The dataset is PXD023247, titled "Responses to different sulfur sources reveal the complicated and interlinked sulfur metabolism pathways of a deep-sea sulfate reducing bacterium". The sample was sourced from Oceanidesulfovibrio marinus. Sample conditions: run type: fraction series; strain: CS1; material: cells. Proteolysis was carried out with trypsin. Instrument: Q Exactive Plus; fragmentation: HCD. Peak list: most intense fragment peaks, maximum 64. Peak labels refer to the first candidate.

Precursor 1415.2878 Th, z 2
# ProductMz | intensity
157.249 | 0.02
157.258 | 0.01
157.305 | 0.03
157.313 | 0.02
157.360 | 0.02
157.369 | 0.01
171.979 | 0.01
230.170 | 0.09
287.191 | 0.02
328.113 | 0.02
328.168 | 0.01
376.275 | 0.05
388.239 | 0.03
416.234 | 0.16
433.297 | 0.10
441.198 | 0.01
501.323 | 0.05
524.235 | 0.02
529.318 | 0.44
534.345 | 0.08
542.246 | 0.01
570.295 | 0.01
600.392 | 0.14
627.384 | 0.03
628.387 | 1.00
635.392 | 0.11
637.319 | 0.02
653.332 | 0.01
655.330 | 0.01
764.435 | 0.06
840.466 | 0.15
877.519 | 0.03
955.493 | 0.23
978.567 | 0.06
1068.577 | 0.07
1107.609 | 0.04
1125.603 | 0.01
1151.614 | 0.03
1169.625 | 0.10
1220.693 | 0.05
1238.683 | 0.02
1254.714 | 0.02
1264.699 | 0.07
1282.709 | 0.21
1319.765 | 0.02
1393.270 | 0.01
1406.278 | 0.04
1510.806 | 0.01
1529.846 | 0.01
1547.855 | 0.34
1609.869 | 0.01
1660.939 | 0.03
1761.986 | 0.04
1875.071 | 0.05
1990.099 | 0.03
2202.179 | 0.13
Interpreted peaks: 376.275 (y1); 433.297 (y2); 534.345 (y3); 635.392 (y4); 764.435 (y5); 877.519 (y6); 978.567 (y7); 1107.609 (y8); 1220.693 (y9); 1319.765 (y10); 1547.855 (y12); 1660.939 (y13); 1761.986 (y14); 1875.071 (y15); 1990.099 (y16); 2202.179 (y18); 287.191 (b1); 416.234 (b2); 529.318 (b3); 628.387 (b4); 840.466 (b6); 955.493 (b7); 1068.577 (b8); 1169.625 (b9); 1282.709 (b10); 1510.806 (b12); 1609.869 (b13); 1529.846 (y12-H2O); 1151.614 (b9-H2O); 1264.699 (b10-H2O); 388.239 (a2); 501.323 (a3); 600.392 (a4); 1254.714 (a10); 1406.278 (p-H2O++); 328.113 (internal PDD); 328.168 (internal PMV); 441.198 (internal PDDI); 542.246 (internal PDDIT); 570.295 (internal PMVLE); 655.330 (internal PDDITI); 230.170 (whole tag)
Plausible peptides:
#1 [TMT6plex]-GELVPDDITIPMVLETLETTGK[TMT6plex], probability 99%
Mods: a TMT 6/10/11-plex tag on the N-terminus and a TMT 6/10/11-plex tag on K22
Error: +4.0 ppm
Intensity explained: 94%
Species: Oceanidesulfovibrio marinus
Observed mass: 2828.561 Da
Residues whose order the peaks leave open: P5-D6, P11-M12